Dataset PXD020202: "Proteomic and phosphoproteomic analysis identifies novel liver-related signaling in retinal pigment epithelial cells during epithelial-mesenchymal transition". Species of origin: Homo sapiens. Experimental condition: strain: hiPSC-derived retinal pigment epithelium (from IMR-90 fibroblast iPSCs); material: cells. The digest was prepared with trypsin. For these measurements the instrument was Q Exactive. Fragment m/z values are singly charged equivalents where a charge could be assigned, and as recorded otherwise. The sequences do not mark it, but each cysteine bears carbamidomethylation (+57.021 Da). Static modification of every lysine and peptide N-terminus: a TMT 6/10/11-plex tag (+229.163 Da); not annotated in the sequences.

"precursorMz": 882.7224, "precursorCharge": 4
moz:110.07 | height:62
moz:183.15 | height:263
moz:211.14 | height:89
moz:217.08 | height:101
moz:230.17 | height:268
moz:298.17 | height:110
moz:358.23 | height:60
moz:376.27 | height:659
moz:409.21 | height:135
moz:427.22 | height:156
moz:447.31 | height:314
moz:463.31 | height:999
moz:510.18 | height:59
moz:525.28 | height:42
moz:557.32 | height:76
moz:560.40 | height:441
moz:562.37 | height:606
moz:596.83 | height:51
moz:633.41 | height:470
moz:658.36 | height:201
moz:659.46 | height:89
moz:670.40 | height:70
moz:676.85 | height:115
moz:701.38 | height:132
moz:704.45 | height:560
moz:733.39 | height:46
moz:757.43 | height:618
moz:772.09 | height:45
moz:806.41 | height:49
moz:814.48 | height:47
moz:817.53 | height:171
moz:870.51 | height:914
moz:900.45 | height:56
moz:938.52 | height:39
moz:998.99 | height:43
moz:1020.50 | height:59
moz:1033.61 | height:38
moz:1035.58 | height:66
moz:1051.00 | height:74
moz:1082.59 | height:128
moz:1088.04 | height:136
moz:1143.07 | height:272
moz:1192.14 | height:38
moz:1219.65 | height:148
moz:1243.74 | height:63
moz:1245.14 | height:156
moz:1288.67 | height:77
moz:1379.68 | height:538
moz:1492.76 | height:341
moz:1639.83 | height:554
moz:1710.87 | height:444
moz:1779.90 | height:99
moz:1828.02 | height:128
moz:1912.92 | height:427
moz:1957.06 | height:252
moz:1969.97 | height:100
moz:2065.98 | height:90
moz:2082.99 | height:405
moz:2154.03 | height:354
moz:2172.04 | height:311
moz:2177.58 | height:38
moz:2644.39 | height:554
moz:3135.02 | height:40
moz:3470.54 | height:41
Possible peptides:
1) EVEAVIPDHCIFASN[Deamidated]TSALPISEIAAVSK (prob. 95%)
Mods: deamidation on N15; Chemical formula: C151[13C]8H257N35[15N]2O50S; Calculated mass: 3526.8635 Da; Bonds covered: 20 of 28; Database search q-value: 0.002; Source protein: Trifunctional enzyme subunit alpha, mitochondrial (HADHA, P40939); Position in protein: 461-489; Taxon: Homo sapiens; Precursor neutral mass: 3526.860 Da; Residues the ladder does not order: E1-A4, P7-D8, S14-N15, T16-S17, P20-I21, S22-E23
Identified fragments:
- 376.27: y1
- 463.31: y2
- 562.37: y3
- 633.41: y4
- 704.45: y5
- 817.53: y6
- 1033.61: y8
- 1243.74: y10
- 658.36: b4
- 757.43: b5
- 870.51: b6
- 1082.59: b8
- 1219.65: b9
- 1379.68: b10
- 1492.76: b11
- 1639.83: b12
- 1710.87: b13
- 1912.92: b15
- 1051.00: b17^2
- 2172.04: b18
- 1143.07: b19^2
- 670.40: y11-NH3^2
- 1779.90: b14-H2O
- 2082.99: b17-H2O
- 2154.03: b18-H2O
- 183.15: IP-CO internal
- 211.14: IP internal
- 217.08: N[Deamidated]T internal
- 298.17: PIS internal
- 427.22: PISE internal
- 510.18: PDHC internal
- 110.07: immonium H
- 230.17: tag ion